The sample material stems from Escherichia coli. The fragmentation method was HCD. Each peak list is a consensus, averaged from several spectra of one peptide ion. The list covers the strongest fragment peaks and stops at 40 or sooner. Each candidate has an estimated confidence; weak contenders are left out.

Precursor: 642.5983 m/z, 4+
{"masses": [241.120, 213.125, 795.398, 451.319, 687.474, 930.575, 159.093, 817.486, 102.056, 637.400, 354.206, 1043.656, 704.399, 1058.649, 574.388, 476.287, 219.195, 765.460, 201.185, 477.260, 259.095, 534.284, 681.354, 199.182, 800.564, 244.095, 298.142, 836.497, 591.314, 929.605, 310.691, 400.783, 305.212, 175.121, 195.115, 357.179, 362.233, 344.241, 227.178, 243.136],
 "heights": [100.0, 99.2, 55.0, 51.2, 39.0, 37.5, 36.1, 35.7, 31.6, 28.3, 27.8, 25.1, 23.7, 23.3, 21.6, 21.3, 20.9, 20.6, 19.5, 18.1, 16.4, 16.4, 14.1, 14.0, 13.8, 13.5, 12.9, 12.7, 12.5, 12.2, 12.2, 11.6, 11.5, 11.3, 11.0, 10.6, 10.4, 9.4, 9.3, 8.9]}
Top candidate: (+304.21)-GN(+0.98)GFNPAEGLINELAGAWK(+304.21)
Conf.: 99%
Other candidates: none close
Mods: an iTRAQ 8-plex tag on the N-terminus, deamidation on N2 and an iTRAQ 8-plex tag on K19
Theoretical neutral mass: 2566.3641 Da
Bonds covered: 9 of 18
Protein: Bifunctional glutathionylspermidine synthetase/amidase (gss, P0AES0)
Location: 356-374
Organism: Escherichia coli
Ion assignments: 451.319 = y1, 637.400 = y2, 765.460 = y4, 836.497 = y5, 362.233 = b1, 477.260 = b2, 534.284 = b3, 681.354 = b4, 795.398 = b5, 310.691 = y2-NH3^2+, 298.142 = int. PAE, 357.179 = int. INE, 102.056 = imm. E, 159.093 = imm. W, 305.212 = intact tag